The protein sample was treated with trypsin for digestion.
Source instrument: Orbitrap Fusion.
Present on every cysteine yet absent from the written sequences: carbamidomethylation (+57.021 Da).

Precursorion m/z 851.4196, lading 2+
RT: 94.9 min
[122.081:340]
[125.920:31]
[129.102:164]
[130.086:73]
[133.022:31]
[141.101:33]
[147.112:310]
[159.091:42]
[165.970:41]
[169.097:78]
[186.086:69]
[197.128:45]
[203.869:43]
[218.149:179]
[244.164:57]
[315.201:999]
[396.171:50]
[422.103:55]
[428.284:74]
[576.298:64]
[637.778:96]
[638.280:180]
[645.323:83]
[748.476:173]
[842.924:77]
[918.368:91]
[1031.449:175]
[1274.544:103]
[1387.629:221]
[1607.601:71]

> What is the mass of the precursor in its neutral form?
1700.825 Da, calculated as (m/z − 1.00728) × 2.

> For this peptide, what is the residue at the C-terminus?
K, lysine.

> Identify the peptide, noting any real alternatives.
- ANIDHHDDIWGLPAK | secure

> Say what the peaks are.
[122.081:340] [unknown]
[125.920:31] [unknown]
[129.102:164] [y1-H2O]
[130.086:73] [y1-NH3]
[133.022:31] [unknown]
[141.101:33] [internal-PA-CO]
[147.112:310] [y1]
[159.091:42] [imm W]
[165.970:41] [unknown]
[169.097:78] [internal-PA]
[186.086:69] [b2]
[197.128:45] [unknown]
[203.869:43] [unknown]
[218.149:179] [y2]
[244.164:57] [unknown]
[315.201:999] [y3]
[396.171:50] [unknown]
[422.103:55] [unknown]
[428.284:74] [y4]
[576.298:64] [y10^2]
[637.778:96] [b11^2]
[638.280:180] [unknown]
[645.323:83] [unknown]
[748.476:173] [unknown]
[842.924:77] [unknown]
[918.368:91] [b8]
[1031.449:175] [b9]
[1274.544:103] [b11]
[1387.629:221] [b12]
[1607.601:71] [unknown]